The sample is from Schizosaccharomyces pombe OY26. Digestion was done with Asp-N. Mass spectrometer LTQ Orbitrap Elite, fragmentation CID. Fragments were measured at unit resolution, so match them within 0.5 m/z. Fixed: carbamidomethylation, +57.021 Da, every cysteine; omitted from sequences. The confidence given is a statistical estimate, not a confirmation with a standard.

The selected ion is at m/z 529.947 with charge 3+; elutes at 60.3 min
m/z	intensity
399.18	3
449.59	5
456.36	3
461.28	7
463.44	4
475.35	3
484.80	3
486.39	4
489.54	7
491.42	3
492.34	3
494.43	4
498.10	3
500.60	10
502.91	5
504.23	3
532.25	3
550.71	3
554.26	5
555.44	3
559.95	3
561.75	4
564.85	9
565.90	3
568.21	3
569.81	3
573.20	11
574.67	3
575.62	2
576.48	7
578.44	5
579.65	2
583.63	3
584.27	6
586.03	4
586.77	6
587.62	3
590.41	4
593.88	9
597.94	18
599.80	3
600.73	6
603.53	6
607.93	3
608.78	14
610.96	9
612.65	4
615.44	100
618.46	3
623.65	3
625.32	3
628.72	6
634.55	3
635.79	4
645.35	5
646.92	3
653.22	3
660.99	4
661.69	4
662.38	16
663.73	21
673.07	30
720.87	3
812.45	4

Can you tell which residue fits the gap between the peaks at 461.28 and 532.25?
The residue mass of alanine (A) is 71.04, which matches the gap of 70.97.

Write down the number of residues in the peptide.
Its length is 15 residues.

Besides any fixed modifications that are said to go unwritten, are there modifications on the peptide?
The answer is no.

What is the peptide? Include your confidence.
DQGANVKVIMATNRA (confidence 0.99)

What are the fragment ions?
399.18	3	?
449.59	5	?
456.36	3	?
461.28	7	y4
463.44	4	?
475.35	3	?
484.80	3	?
486.39	4	?
489.54	7	?
491.42	3	?
492.34	3	?
494.43	4	?
498.10	3	?
500.60	10	b14+++
502.91	5	?
504.23	3	?
532.25	3	y5
550.71	3	?
554.26	5	?
555.44	3	?
559.95	3	?
561.75	4	?
564.85	9	?
565.90	3	?
568.21	3	?
569.81	3	?
573.20	11	?
574.67	3	?
575.62	2	?
576.48	7	?
578.44	5	?
579.65	2	?
583.63	3	?
584.27	6	?
586.03	4	?
586.77	6	?
587.62	3	?
590.41	4	?
593.88	9	?
597.94	18	?
599.80	3	?
600.73	6	?
603.53	6	?
607.93	3	?
608.78	14	y11++
610.96	9	?
612.65	4	?
615.44	100	?
618.46	3	?
623.65	3	?
625.32	3	?
628.72	6	?
634.55	3	?
635.79	4	?
645.35	5	?
646.92	3	?
653.22	3	?
660.99	4	?
661.69	4	?
662.38	16	?
663.73	21	?
673.07	30	y13++
720.87	3	?
812.45	4	b8

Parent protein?
26S proteasome regulatory subunit 6B homolog (rpt3, O74894), residues 269 to 283.